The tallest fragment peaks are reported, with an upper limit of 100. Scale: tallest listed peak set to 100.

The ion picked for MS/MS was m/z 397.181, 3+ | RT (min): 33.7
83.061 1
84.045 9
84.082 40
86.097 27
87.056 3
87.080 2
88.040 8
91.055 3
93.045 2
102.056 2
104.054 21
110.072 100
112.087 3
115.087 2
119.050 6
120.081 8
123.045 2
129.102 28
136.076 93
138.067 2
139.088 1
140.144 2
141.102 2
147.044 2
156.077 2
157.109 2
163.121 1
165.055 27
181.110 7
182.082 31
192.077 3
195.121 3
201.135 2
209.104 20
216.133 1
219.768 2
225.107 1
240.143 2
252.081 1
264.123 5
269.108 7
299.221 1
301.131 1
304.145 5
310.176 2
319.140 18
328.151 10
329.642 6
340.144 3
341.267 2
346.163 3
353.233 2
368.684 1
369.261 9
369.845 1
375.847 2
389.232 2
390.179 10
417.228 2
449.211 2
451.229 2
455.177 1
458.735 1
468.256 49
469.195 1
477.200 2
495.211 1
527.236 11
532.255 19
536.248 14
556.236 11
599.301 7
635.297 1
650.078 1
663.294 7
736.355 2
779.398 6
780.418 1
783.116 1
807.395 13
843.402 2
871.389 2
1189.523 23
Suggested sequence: RM(+15.99)IDMHAHY, probability 99%
Formula: C50H76N16O14S2 | Bond coverage: 7 of 8 | Taxon: Homo sapiens | Residues the ladder does not order: R1-M2
Peak labels:
  110.072 H immonium
  136.076 Y immonium
  468.256 b4-CH4SO
  182.082 y1
  86.097 L/I immonium
  1189.523 prec
  104.054 M immonium
  209.104 int(HA)
  532.255 b4
  319.140 y2
  807.395 b7-CH4SO
  527.236 y4
  390.179 y3
  88.040 D immonium
  599.301 b5-CH4SO
  181.110 int(HA-CO)
  663.294 b5
  269.108 int(MH)
  329.642 y5++
  264.123 y4++
  304.145 b2
  112.087 R-NH3 immonium
  346.163 int(HAH)
  340.144 int(MHA)
  871.389 b7
  736.355 b6-CH4SO
  389.232 a3
  477.200 int(MHAH)
  240.143 b2-CH4SO
  417.228 b3
  375.847 prec-CH4SO+++
  843.402 a7
  301.131 y2-H2O
  635.297 a5

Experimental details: Taxon: Homo sapiens. Sample conditions: extract: MHC class I immunoprecipitated peptides. Sample preparation did not include digestion with a protease. Instrument = orbitrap.